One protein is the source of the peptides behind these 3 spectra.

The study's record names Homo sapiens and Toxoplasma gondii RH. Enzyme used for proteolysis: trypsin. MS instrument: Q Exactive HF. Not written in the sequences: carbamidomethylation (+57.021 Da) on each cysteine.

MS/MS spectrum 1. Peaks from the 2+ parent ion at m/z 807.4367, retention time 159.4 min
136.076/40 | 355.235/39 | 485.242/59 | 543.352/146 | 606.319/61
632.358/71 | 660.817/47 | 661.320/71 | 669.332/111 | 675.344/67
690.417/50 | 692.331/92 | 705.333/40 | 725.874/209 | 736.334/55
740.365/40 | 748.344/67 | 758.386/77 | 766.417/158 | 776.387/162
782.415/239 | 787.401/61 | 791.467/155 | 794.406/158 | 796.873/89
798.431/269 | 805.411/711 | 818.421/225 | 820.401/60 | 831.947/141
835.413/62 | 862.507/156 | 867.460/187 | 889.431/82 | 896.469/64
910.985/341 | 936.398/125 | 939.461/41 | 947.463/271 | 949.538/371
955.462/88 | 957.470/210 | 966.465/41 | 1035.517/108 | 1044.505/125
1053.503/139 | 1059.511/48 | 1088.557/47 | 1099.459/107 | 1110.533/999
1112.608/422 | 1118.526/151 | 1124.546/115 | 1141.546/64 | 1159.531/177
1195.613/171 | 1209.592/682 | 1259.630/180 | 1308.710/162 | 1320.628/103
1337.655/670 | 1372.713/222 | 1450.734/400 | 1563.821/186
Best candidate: QILM(+15.99)YSATFPVTVK
Chance of being right: 99%
Close rivals: none found
Identified fragments: [(136.076, "immonium Y"), (355.235, "b3"), (485.242, "b4-17"), (543.352, "y5"), (690.417, "y6"), (791.467, "y7"), (798.431, "precursor-18^2"), (862.507, "y8"), (949.538, "y9"), (1053.503, "b9-18"), (1112.608, "y10"), (1259.630, "y11"), (1372.713, "y12"), (1450.734, "b13-17")]
Likely co-fragmented peptide: KTQTFSTYSDNQSAVLIQVYEGERPMTK/4 at m/z 806.15, with y5 632.358, b7 794.406, y7 818.421, y8 947.463, b8 957.470, b9 1044.505, y9 1110.533, b10 1159.531, y10 1209.592, y11 1337.655, y13 1563.821

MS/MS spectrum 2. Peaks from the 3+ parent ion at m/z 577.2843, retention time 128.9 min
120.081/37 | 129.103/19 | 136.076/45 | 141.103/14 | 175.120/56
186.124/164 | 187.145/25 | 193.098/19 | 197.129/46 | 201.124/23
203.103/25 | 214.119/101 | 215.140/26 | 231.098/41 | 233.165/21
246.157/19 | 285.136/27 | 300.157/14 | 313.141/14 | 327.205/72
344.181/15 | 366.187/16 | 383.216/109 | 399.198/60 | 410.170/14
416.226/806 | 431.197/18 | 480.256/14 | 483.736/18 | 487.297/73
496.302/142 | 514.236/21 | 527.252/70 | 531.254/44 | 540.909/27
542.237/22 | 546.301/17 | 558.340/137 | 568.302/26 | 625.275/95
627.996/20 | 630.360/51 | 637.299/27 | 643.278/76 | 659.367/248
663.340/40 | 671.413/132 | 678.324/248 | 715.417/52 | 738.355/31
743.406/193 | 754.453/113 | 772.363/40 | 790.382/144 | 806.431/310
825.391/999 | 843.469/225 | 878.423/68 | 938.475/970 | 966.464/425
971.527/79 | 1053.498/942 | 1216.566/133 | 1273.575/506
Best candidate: ITELGYSCFYIHAR
Chance of being right: 99%
Close rivals: none found
Identified fragments: [(120.081, "immonium F"), (136.076, "immonium Y"), (175.120, "y1"), (187.145, "a2"), (197.129, "b2-18"), (215.140, "b2"), (246.157, "y2"), (300.157, "int. ELG"), (344.181, "b3"), (366.187, "y3-17"), (383.216, "y3"), (483.736, "y7^2"), (496.302, "y4"), (527.252, "y8^2"), (637.299, "y10^2"), (659.367, "y5"), (806.431, "y6"), (966.464, "y7"), (1053.498, "y8"), (1216.566, "y9"), (1273.575, "y10")]
Likely co-fragmented peptide: NVIFFDPSGR/2 at m/z 576.30, with b2 214.119, b3 327.205, y4 416.226, y5 531.254, y6 678.324, y7 825.391, y8 938.475

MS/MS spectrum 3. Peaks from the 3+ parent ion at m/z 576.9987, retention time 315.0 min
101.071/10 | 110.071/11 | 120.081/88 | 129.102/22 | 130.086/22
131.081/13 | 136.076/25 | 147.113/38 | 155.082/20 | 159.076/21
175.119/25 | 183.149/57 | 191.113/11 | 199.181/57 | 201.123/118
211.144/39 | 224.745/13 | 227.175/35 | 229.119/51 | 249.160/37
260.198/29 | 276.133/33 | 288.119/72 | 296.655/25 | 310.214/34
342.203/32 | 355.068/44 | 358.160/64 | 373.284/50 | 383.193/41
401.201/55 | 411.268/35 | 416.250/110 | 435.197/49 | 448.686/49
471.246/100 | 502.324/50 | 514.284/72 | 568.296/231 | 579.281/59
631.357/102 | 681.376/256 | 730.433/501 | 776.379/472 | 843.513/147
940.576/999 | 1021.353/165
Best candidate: LLSAEFQPIVEELIK
Chance of being right: 99%
Close rivals: none found
Identified fragments: [(101.071, "immonium Q"), (120.081, "immonium F"), (129.102, "y1-18"), (130.086, "y1-17"), (131.081, "int. SA-28"), (147.113, "y1"), (159.076, "int. SA"), (183.149, "int. PI-28"), (199.181, "a2"), (201.123, "int. LS"), (211.144, "int. PI"), (227.175, "b2"), (229.119, "int. VE"), (260.198, "y2"), (276.133, "int. FQ"), (288.119, "int. SAE"), (310.214, "int. PIV"), (342.203, "int. IVE"), (358.160, "int. VEE"), (373.284, "y3"), (401.201, "int. LSAE"), (471.246, "int. IVEE"), (502.324, "y4"), (514.284, "b5"), (568.296, "int. PIVEE"), (631.357, "y5"), (730.433, "y6"), (843.513, "y7"), (940.576, "y8")]

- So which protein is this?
  RNA helicase (BN1205_097040, B6K8Y9, Toxoplasma gondii).

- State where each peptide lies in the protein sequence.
  LLSAEFQPIVEELIK (256-270), QILMYSATFPVTVK (277-290), ITELGYSCFYIHAR (359-372).

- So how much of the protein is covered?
  A total of 43 of 475 residues (9%).